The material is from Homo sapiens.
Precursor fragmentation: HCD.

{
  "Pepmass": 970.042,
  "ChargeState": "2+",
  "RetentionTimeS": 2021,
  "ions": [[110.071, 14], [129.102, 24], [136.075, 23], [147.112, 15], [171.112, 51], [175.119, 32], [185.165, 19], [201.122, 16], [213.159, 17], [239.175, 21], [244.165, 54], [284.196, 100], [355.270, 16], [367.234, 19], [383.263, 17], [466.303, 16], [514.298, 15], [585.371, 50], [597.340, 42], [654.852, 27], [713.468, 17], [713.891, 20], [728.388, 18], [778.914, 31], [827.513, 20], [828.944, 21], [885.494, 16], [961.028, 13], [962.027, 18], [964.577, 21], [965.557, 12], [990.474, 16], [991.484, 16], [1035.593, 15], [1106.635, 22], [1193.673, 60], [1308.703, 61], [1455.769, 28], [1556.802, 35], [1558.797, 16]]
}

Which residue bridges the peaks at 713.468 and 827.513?
Observed 114.045, residue mass 114.043, matched to asparagine (N).

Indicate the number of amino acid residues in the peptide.
The peptide is 18 residues long.

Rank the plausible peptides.
VALVTFN(deam)SAAHNKPSLIR - very strong

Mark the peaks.
ion	m/z
immonium H	110.071
b2	171.112
y1	175.119
internal LV-CO	185.165
internal VT	201.122
internal LV	213.159
b3	284.196
a4	355.270
b4	383.263
b5-H2O	466.303
y5	585.371
y11++	597.340
y12++	654.852
y6	713.468
y13++	728.388
y14++	778.914
y7	827.513
p-H2O++	961.028
y8	964.577
y9	1035.593
y10	1106.635
y11	1193.673
y12	1308.703
y13	1455.769
y14	1556.802

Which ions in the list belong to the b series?
b2, b3 and b4.